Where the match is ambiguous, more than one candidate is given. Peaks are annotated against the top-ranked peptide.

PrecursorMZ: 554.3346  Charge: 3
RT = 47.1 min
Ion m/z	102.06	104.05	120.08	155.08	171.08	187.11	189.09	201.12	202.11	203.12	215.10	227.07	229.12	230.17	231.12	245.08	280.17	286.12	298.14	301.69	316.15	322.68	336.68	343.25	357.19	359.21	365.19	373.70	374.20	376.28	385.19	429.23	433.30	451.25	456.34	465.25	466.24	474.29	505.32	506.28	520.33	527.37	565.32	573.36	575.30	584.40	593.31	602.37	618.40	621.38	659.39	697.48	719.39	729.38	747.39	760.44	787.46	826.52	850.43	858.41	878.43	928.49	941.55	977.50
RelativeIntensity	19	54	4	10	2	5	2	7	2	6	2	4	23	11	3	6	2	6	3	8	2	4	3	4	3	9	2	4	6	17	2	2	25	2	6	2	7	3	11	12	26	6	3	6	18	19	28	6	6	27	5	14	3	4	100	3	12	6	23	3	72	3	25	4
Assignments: 376.28 y1+, 433.30 y2+, 520.33 y3+, 621.38 y4+, 343.25 b1+, 456.34 b2+, 527.37 b3+, 584.40 b4+, 697.48 b5+, 826.52 b6+, 941.55 b7+, 298.14 int DVT-H2O, 316.15 int DVT, 102.06 imm. E, 230.17 cleaved tag
Plausible peptides:
  [TMT6plex]-LIAGLEDVTSGK[TMT6plex] - confident, 99%
Modified residues: a TMT 6/10/11-plex tag on the N-terminus and a TMT 6/10/11-plex tag on K12; Intensity explained: 29%; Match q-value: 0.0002; Protein match: ABC transporter ATP-binding protein (DQK91_11135, A0A6P1ZG30); Location: 48-59; Organism: Oceanidesulfovibrio marinus; Measured neutral mass: 1659.982 Da; Residues the ladder does not order: none

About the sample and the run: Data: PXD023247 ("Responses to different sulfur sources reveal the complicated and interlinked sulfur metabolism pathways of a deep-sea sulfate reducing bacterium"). Source organism: Oceanidesulfovibrio marinus. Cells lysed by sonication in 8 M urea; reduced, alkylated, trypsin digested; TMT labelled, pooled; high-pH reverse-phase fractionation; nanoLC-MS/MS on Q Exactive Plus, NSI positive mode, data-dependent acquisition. Conditions of this sample: run type: fraction series; strain: CS1; material: cells. Enzyme: trypsin. Fragmentation was carried out by HCD, with Q Exactive Plus as the instrument.